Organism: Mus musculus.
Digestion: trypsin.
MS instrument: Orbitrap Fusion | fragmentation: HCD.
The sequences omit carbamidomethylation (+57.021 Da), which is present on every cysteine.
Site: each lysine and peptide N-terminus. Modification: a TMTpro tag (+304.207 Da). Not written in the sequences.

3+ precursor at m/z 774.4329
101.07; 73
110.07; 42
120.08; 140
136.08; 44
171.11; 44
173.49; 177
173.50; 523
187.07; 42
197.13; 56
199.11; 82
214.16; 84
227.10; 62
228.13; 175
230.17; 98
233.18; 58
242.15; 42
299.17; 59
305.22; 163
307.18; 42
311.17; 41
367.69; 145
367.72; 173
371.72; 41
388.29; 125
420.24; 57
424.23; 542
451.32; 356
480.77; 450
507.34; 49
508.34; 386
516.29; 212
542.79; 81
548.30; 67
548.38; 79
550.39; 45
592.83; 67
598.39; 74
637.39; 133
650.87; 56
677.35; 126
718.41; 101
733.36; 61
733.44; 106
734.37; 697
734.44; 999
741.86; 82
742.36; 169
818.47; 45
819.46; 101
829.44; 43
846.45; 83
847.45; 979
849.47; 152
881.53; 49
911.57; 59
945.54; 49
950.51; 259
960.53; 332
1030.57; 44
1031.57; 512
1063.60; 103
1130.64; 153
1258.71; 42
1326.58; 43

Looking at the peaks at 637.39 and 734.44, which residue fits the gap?
The interval measures 97.05 and matches proline (P), residue mass 97.05.

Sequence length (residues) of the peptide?
Its length is 17 residues.

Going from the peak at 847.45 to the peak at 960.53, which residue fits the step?
A residue mass of 113.08, that of leucine or isoleucine (L/I), matches the observed gap of 113.08.

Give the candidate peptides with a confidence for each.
{"DAGEGLLAVQITDPEGK": "confident, 99%"}

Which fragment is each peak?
{"451.32": "y1", "508.34": "y2", "637.39": "y3", "734.44": "y4", "367.72": "y4++", "849.47": "y5", "950.51": "y6", "1063.60": "y7", "420.24": "b1", "548.30": "b3", "677.35": "b4", "734.37": "b5", "847.45": "b6", "960.53": "b7", "1031.57": "b8", "1130.64": "b9", "1258.71": "b10", "829.44": "b6-H2O", "819.46": "a6", "171.11": "GL internal", "187.07": "GE internal", "199.11": "PE-CO internal", "214.16": "QI-CO internal", "227.10": "PE internal", "228.13": "VQ internal", "242.15": "QI internal", "299.17": "AVQ internal", "101.07": "imm(Q)", "305.22": "cleaved tag"}

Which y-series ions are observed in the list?
y1, y2, y3, y4, y5, y6 and y7.

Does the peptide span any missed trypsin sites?
Missed sites: 0.

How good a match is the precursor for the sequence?
Against the calculated m/z of 774.4330, the error is -0.1 ppm.

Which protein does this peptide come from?
Filamin-A (Flna, Q8BTM8), residues 1574 to 1590.